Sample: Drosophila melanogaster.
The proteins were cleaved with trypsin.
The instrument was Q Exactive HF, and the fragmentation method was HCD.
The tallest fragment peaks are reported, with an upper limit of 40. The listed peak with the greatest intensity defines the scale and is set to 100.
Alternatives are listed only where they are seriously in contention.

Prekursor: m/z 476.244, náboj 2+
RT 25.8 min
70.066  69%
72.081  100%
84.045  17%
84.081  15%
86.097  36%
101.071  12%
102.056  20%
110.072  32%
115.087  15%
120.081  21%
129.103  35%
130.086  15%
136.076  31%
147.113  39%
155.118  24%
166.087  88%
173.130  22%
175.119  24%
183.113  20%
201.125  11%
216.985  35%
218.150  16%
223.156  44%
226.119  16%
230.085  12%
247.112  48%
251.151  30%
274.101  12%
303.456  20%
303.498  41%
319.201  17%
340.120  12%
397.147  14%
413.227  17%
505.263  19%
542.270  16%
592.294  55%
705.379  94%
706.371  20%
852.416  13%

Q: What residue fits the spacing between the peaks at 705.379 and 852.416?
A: Between the peaks lies a gap of 147.037, matching methionine (M) with oxidation, for which the residue mass is 147.035.

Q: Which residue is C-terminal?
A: Lysine (K)

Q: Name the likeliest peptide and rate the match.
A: VM(ox)LSGETAK
Confidence in the match: very strong

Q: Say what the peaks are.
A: 72.081 (immonium V), 84.045 (immonium E-H2O), 84.081 (immonium K-NH3), 86.097 (immonium L/I), 102.056 (immonium E), 129.103 (y1-H2O), 130.086 (y1-NH3), 147.113 (y1), 183.113 (b2-CH4SO), 201.125 (y2-NH3), 218.150 (y2), 247.112 (b2), 319.201 (y3), 505.263 (y5), 592.294 (y6), 705.379 (y7), 852.416 (y8)

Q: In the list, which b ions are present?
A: b2.

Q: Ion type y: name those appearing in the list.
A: y1, y2, y3, y5, y6, y7 and y8.

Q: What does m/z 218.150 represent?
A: m/z 218.150 corresponds to y2, i.e. the last 2 residues (AK), charge 1+.

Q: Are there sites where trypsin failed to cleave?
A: Missed cleavages: none.